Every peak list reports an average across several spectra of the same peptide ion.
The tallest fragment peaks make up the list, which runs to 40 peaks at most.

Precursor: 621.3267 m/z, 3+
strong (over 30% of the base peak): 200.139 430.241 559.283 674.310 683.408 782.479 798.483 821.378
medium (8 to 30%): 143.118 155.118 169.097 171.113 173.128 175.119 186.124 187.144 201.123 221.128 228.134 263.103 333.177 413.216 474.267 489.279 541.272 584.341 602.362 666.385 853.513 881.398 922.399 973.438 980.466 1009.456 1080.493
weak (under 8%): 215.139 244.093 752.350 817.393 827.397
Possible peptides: {"[Carbamidomethyl]-LVKGEVVASTFDEPASR": 0.60, "LVK[Carbamidomethyl]GEVVASTFDEPASR": 0.25, "LVKGE[Carbamidomethyl]VVASTFDEPASR": 0.15}
Too few site-determining ions to place the modification firmly.
Source protein: Transcription termination factor Rho (rho, P0AG30)
Protein positions: 222-238
Species: Escherichia coli
Fragment matches, taking the likeliest candidate:
  175.119 y1
  430.241 y4
  559.283 y5
  674.310 y6
  821.378 y7
  1009.456 y9
  1080.493 y10
  171.113 b1
  584.341 b5
  683.408 b6
  782.479 b7
  853.513 b8
  413.216 y4-NH3
  541.272 y5-H2O
  666.385 b6-NH3
  143.118 a1
  169.097 internal-PA
  186.124 internal-KG
  263.103 internal-FD

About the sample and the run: Sample organism: Escherichia coli. The peptide ions were fragmented by HCD.